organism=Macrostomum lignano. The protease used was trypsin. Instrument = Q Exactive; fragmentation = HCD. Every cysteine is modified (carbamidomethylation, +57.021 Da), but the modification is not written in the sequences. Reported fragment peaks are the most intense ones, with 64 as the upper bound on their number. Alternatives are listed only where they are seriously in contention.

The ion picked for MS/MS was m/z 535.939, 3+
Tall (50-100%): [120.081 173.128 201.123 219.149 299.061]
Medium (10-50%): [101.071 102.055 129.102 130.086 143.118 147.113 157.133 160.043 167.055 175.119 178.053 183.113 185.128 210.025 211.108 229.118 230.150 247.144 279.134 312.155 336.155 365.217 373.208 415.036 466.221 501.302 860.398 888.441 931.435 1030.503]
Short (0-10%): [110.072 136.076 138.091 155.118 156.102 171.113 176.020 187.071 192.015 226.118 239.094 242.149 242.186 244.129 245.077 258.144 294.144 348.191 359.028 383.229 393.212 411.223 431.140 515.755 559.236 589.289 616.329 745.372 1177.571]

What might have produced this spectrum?
EVTVFVADEDKPEK - very high

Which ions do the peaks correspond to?
- a1, 102.06
- imm F, 120.08
- y1-H2O, 129.10
- y1-NH3, 130.09
- y1, 147.11
- a2, 201.12
- b2-H2O, 211.11
- b2, 229.12
- y4-H2O²⁺, 242.15
- y2-H2O, 258.14
- b3-H2O, 312.16
- int TVF, 348.19
- y3, 373.21
- b4-H2O, 411.22
- int ADED, 431.14
- y8²⁺, 466.22
- y4, 501.30
- y9²⁺, 515.76
- y10²⁺, 589.29
- y5, 616.33
- y6, 745.37
- y7, 860.40
- y8, 931.44
- y9, 1030.50
- y10, 1177.57

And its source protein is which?
Adhesion protein 2 (A0A411ACY6), residues 7419 to 7432; number of other genes with the same peptide: 11.

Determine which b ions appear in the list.
b2.

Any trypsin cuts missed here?
Missed sites: 0.